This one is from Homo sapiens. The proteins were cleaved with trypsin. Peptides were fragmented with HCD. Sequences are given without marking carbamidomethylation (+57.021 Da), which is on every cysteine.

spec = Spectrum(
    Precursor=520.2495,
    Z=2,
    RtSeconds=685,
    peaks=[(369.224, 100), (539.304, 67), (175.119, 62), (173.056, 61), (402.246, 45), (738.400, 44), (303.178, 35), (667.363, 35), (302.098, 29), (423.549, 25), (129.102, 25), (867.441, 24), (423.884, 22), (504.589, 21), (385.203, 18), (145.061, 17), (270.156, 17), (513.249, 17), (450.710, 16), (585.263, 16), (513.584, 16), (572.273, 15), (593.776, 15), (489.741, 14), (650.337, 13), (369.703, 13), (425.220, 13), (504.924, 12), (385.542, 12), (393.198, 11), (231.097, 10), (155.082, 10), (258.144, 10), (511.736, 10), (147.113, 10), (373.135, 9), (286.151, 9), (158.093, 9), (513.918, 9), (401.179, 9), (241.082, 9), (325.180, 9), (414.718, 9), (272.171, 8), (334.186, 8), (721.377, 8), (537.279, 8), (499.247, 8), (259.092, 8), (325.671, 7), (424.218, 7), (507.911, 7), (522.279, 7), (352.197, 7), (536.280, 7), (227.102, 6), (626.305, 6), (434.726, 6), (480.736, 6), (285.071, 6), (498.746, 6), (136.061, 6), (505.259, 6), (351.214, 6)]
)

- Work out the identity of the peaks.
  a1 = 145.06; y1-NH3 = 158.09; b1 = 173.06; y1 = 175.12; y4^2 = 270.16; y2-NH3 = 286.15; b2 = 302.10; y2 = 303.18; y5-NH3^2 = 325.67; y5^2 = 334.19; y6^2 = 369.70; b3 = 373.14; y3 = 402.25; y7-H2O^2 = 425.22; p-NH3^2 = 511.74; y4-NH3 = 522.28; y4 = 539.30; y5-NH3 = 650.34; y5 = 667.36; y6-NH3 = 721.38; y6 = 738.40; y7 = 867.44

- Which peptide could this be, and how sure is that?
  [+43.0058]-EEAQHVQR (99%)

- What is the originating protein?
  Complement component C1q receptor (CD93, Q9NPY3), residues 67 to 74.

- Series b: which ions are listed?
  b1, b2 and b3.

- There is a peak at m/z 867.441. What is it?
  The peak at m/z 867.441 comes from y7, that is, the last 7 residues (EAQHVQR), charge 1+.